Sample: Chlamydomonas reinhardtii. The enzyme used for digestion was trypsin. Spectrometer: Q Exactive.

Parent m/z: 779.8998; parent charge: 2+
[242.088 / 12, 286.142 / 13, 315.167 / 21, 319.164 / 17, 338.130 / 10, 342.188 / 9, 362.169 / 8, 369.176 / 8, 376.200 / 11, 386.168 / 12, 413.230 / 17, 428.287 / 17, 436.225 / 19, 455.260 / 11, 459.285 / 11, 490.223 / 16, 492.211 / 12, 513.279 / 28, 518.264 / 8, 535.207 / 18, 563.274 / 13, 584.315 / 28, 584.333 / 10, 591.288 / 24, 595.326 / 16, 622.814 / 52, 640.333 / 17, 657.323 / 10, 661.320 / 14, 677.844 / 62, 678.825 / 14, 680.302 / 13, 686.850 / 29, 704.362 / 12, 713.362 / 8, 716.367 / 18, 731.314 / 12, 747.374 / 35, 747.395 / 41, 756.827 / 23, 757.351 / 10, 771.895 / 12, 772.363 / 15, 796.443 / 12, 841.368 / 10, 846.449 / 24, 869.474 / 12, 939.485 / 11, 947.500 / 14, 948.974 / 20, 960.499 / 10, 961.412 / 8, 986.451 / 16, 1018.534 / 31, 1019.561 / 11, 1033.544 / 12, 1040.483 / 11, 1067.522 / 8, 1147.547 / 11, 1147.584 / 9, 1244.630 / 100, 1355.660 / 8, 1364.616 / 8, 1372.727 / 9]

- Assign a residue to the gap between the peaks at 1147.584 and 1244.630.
  The residue mass of proline (P) is 97.053, which matches the gap of 97.046.

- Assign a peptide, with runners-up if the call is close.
  1. SVQPEATVYAGPSPR [very high]

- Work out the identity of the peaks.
  y12 (1244.630), y13-18(2+) (677.844), y12(2+) (622.814), y7 (747.374), y10 (1018.534), y13(2+) (686.850), y6 (584.315), y5 (513.279), y8 (846.449), b3 (315.167), y9 (947.500), internal-PEATVY (661.320), y11 (1147.584), y13-17 (1355.660)

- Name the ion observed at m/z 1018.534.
  m/z 1018.534 corresponds to y10, i.e. the last 10 residues (ATVYAGPSPR), charge 1+.

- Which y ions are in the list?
  y5, y6, y7, y8, y9, y10, y11, y12 and y13.